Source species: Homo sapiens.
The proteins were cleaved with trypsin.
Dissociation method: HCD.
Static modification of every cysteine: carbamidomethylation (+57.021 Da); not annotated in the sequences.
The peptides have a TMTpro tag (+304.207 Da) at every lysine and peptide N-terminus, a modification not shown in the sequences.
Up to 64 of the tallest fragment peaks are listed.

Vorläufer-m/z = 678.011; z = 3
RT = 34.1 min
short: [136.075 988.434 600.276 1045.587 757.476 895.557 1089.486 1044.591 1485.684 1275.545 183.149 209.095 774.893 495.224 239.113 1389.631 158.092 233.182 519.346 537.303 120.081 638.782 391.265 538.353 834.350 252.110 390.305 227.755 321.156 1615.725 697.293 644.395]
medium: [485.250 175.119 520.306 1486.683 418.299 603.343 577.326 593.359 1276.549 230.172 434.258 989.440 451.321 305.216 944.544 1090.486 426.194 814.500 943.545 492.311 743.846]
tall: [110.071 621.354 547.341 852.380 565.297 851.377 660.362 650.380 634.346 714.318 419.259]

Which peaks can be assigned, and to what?
175.12 is y1, 485.25 is y3, 600.28 is y4, 714.32 is y5, 851.38 is y6, 426.19 is y6 2+, 988.43 is y7, 1089.49 is y8, 1275.55 is y10, 1485.68 is y12, 418.30 is b1, 547.34 is b2, 644.40 is b3, 757.48 is b4, 814.50 is b5, 943.55 is b6, 1044.59 is b7, 158.09 is y1-NH3, 321.16 is y2-NH3, 697.29 is y5-NH3, 834.35 is y6-NH3, 390.31 is a1, 519.35 is a2, 239.11 is internal TH, 252.11 is internal HN, 110.07 is imm(H), 120.08 is imm(F), 136.08 is imm(Y), 305.22 is intact tag, 852.38 is y6 iso1, 944.54 is b6 iso1, 1045.59 is b7 iso1

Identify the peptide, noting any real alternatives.
LEPLGETHHNDFYR [99%]

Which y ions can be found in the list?
y1, y3, y4, y5, y6, y7, y8, y10 and y12.